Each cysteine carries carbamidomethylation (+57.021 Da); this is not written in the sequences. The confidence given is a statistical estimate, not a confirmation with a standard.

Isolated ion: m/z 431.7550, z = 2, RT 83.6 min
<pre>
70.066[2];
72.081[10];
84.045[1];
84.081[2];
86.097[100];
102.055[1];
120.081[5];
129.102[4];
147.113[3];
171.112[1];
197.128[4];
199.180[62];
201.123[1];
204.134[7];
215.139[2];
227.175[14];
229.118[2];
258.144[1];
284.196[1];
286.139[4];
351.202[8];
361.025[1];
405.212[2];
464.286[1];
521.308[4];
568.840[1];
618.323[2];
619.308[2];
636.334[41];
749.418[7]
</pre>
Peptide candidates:
- LLN[+0.9840]GLFGK (0.99)
Mods: deamidation on N3; Molecular formula: C41H67N9O11; Monoisotopic mass: 861.4960 Da; Precursor error: -0.6 ppm; Explained intensity: 90%; Bonds covered: 7 of 7; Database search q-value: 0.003; From protein: ADP-ribosylation factor (CNAG_03251, J9VPU1); Neutral mass: 861.495 Da
Labelled peaks: immonium K-17 = 84.08; immonium L/I = 86.10; immonium F = 120.08; y1-18 = 129.10; y1 = 147.11; int. GL = 171.11; a2 = 199.18; int. LN[+0.9840]-28 = 201.12; y2 = 204.13; b2 = 227.18; int. LN[+0.9840] = 229.12; int. LN[+0.9840]G = 286.14; y3 = 351.20; y4 = 464.29; y5 = 521.31; y6-17 = 619.31; y6 = 636.33; y7 = 749.42

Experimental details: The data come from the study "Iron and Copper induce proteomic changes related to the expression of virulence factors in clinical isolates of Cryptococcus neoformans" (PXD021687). organism=Cryptococcus neoformans VNI. Proteins were digested with trypsin. The experiment used Q Exactive HF as its mass spectrometer.